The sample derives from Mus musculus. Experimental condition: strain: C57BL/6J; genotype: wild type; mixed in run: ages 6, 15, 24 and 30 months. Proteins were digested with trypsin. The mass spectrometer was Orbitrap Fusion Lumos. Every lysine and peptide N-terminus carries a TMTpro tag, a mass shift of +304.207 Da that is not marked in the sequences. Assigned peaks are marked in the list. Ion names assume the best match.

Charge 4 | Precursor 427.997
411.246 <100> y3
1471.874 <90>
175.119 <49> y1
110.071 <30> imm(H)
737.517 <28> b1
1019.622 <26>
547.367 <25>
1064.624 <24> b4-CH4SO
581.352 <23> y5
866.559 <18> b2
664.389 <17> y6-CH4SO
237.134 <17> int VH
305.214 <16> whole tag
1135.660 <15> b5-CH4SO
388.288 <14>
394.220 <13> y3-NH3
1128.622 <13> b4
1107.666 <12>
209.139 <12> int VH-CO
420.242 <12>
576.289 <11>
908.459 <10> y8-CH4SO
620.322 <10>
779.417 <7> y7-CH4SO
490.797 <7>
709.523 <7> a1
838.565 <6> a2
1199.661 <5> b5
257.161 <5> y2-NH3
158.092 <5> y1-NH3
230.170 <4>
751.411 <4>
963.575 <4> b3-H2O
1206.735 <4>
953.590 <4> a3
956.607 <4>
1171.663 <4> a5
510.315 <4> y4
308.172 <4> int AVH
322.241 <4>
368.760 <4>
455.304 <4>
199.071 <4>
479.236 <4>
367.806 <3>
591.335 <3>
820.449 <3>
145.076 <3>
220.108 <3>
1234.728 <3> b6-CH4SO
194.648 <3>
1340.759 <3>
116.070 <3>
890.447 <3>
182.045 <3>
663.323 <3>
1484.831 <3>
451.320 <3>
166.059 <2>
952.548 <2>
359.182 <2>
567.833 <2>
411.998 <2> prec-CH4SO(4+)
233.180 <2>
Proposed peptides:
1) KEDM(+15.99)AVHVR: very high, 99%
Formula: C61[13C]14H127N17[15N]4O21S; Theoretical neutral mass: 1707.9587 Da; Bonds covered: 6 of 8; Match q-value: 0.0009; Organism: Mus musculus; Stretches of unproven order: D3-M4, H7-V8